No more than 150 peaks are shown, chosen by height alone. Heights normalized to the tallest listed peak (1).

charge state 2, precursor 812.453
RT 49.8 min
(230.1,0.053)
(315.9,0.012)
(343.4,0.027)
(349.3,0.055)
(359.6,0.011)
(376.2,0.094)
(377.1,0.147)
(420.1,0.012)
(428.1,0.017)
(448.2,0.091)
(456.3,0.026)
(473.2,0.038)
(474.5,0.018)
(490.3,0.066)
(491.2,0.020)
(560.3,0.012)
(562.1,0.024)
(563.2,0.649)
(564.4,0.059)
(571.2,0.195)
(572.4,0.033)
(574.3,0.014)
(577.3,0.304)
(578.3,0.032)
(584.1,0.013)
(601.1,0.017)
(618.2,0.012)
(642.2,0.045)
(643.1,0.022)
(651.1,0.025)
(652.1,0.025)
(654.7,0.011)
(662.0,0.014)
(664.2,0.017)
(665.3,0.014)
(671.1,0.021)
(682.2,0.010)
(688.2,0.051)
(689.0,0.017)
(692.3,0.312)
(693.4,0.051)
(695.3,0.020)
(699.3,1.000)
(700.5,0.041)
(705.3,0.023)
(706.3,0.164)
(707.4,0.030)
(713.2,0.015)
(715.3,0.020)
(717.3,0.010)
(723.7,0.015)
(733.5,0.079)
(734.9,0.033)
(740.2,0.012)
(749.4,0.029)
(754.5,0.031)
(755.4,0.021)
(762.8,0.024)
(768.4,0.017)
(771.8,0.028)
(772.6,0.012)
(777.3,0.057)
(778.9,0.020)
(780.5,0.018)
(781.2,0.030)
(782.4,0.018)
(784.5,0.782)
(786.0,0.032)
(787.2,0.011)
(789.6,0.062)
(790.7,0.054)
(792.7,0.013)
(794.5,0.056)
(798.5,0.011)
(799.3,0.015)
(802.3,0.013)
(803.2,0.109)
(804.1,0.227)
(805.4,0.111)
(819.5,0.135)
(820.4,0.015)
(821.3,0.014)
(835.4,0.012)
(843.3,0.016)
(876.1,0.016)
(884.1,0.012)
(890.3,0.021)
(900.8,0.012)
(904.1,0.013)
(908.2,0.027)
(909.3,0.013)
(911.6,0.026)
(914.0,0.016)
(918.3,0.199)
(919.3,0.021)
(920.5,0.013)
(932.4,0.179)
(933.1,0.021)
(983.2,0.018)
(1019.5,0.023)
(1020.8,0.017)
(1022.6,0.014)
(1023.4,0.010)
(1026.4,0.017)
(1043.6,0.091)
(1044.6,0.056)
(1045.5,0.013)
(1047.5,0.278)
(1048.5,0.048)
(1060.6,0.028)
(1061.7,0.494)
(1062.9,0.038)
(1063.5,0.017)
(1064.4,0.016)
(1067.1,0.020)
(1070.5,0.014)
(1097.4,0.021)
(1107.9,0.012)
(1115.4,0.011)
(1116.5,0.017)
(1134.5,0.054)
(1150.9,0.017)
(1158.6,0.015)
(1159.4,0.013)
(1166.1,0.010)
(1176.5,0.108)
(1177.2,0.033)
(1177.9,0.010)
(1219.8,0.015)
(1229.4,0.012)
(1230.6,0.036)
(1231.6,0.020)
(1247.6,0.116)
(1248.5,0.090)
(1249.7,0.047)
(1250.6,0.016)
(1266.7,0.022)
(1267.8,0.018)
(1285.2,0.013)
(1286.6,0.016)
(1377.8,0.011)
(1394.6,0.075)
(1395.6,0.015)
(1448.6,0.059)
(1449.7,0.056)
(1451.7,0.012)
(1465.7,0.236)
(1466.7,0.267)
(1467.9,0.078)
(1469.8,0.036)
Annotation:
mz,ion
563.2,b3+
1061.7,y7+
692.3,b4+
577.3,y3+
1047.5,b7+
918.3,b6+
932.4,y6+
706.3,y4+
377.1,b1+
819.5,y5+
1247.6,y9+
805.4,b5+
803.2,p-H2O++
1176.5,y8+
376.2,y1+
448.2,b2+
490.3,y2+
564.4,b3+ iso1
349.3,a1+
1134.5,b8+
693.4,b4+ iso1
1048.5,b7+ iso1
473.2,y2-NH3+
578.3,y3+ iso1
707.4,y4+ iso1
1019.5,a7+
919.3,b6+ iso1
491.2,y2+ iso1
820.4,y5+ iso1
Rank 1: (tmt)-FADEILESNK(tmt)
Posterior probability: 0.99
Chemical formula: C67[13C]8H120N14[15N]2O23; Theoretical neutral mass: 1622.8921 Da; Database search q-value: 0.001; Source protein: E3 ubiquitin-protein ligase listerin (LTN1, O94822); Position in protein: 541-550; Observed mass: 1622.891 Da; Residues the ladder does not order: none

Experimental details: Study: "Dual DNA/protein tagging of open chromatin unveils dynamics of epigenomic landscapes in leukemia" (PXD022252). Material from Homo sapiens was analysed. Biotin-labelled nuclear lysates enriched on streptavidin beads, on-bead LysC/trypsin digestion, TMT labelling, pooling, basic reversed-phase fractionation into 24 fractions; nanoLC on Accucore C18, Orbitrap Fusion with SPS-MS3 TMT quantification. Conditions of this sample: material: nuclear lysate; extract: streptavidin enrichment of biotin-tagged chromatin proteins. Protein digestion was performed with trypsin. The mass spectrometer used was LTQ Orbitrap, with CID as the fragmentation method. Low-resolution MS/MS; allow 0.5 m/z on fragment masses.